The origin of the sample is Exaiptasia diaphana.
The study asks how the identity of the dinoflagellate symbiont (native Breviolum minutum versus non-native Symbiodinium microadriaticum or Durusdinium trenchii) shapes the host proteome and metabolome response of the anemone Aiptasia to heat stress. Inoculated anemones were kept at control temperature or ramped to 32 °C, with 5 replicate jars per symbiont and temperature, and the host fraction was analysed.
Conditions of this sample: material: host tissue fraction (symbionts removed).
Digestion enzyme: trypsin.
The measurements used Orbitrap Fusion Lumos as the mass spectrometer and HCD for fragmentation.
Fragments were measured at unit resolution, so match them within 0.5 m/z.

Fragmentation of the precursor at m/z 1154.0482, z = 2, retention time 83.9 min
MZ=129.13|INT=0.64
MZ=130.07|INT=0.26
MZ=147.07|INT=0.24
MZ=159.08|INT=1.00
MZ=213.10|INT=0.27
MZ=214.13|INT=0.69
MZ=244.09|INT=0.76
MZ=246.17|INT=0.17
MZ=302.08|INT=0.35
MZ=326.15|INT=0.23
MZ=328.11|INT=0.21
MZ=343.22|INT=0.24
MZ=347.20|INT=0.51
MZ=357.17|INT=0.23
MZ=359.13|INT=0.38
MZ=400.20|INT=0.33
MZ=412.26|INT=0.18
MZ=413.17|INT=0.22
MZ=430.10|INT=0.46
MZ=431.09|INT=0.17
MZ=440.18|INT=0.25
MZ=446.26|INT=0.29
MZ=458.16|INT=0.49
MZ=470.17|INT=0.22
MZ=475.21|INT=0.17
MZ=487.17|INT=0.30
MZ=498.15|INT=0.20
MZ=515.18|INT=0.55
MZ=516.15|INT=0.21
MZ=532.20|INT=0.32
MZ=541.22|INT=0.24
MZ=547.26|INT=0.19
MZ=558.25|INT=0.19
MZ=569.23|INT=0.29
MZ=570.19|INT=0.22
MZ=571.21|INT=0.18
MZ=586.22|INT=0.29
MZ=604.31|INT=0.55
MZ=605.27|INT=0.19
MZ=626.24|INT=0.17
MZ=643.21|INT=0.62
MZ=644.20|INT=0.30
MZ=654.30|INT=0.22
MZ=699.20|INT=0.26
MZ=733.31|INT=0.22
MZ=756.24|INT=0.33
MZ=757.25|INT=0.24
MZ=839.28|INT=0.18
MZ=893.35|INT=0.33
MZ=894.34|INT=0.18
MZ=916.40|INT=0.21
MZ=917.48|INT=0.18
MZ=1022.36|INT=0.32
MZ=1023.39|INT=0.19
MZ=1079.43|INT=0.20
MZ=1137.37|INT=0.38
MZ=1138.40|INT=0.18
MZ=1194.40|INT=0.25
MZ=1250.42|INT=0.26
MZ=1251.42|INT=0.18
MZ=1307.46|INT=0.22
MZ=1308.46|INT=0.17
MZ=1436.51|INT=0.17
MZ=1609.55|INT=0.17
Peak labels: a1 129.13; y1 147.07; imm(W) 159.08; b2 214.13; y2 246.17; y3 347.20; b3 400.20; y4 446.26; a4 487.17; b4-NH3 498.15; b4 515.18; b4 M+1 516.15; y5 547.26; y10(2+) 569.23; y6-H2O 586.22; y6 604.31; y6 M+1 605.27; b5-NH3 626.24; b5 643.21; b5 M+1 644.20; y7 733.31; b6 756.24; b7-H2O 839.28; y8 893.35; y8 M+1 894.34; y9 1022.36; y9 M+1 1023.39; y10 1137.37; y10 M+1 1138.40; y11 1250.42; y11 M+1 1251.42
Putative peptide: (cam)-VGWDQITAELDEC(cam)EGTVTVK
P(correct): 0.60
Lower-ranked matches: another sequence or form, probability 0.40
Neutral mass: 2306.082 Da